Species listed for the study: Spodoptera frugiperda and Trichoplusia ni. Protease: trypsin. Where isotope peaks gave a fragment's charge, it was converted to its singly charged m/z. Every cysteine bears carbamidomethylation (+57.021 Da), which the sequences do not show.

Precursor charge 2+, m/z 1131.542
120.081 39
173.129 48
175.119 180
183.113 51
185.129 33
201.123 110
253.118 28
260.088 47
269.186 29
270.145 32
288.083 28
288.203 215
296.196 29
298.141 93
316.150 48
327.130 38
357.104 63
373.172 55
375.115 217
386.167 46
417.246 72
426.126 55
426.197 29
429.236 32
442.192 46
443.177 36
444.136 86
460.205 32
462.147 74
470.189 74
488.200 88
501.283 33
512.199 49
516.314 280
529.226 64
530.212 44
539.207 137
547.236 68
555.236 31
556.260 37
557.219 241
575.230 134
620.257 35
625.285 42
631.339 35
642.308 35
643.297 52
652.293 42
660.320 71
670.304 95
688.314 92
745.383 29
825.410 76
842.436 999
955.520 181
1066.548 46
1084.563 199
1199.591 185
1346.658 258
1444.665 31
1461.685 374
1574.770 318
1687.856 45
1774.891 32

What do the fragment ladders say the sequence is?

Precursor at m/z 1131.542 and 2+, hence neutral mass 2261.069 Da.

Reading the y ions from the C-terminus, with water plus a proton (19.018) as the start:
y1 175.119: +156.101 = R
y2 288.203: +113.084 = L/I
y3 417.246: +129.043 = E
y4 516.314: +99.068 = V
y5 631.339: +115.025 = D
y6 745.383: +114.044 = N
y7 842.436: +97.053 = P
y8 955.520: +113.084 = L/I
y9 1084.563: +129.043 = E
y10 1199.591: +115.028 = D
y11 1346.658: +147.067 = F
y12 1461.685: +115.027 = D
y13 1574.770: +113.085 = L/I
y14 1687.856: +113.086 = L/I
y15 1774.891: +87.035 = S
What remains between the final y ion and the whole peptide (MH+)? 487.19 = a gap, not read here

Take a proton (1.007) as the start and read the b series from the N-terminus:
b2 201.123: +200.116 = perhaps L/I + S, or T + V (order unknown)
b4 373.172: +172.049 = perhaps D + G (order unknown)
b5 488.200: +115.028 = D
b6 575.230: +87.030 = S
b7 688.314: +113.084 = L/I

Result: [200.116][172.049]DSLLDFDELPNDVELR, incomplete where a mass is shown. Any L could be I.

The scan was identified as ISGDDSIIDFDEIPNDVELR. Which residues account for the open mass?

200.116 Da is IS, whose residues add up to 200.116.
172.049 Da is GD, whose residues add up to 172.048.
The whole peptide comes to 2261.070 Da, against 2261.069 measured.

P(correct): 0.98
Fragment ions:
120.08: immonium F
173.13: a2
175.12: y1
183.11: b2-H2O
201.12: b2
260.09: internal SGD
288.08: internal GDD
288.20: y2
298.14: internal DSI-H2O
316.15: internal DSI
327.13: internal PND
373.17: b4
375.12: internal SGDD
417.25: y3
426.20: internal PNDV
429.24: internal DSII
460.21: a5
470.19: b5-H2O
488.20: b5
516.31: y4
547.24: a6
557.22: b6-H2O
575.23: b6
631.34: y5
660.32: a7
670.30: b7-H2O
688.31: b7
745.38: y6
825.41: y7-NH3
842.44: y7
955.52: y8
1066.55: y9-H2O
1084.56: y9
1199.59: y10
1346.66: y11
1444.67: y12-NH3
1461.69: y12
1574.77: y13
1687.86: y14
1774.89: y15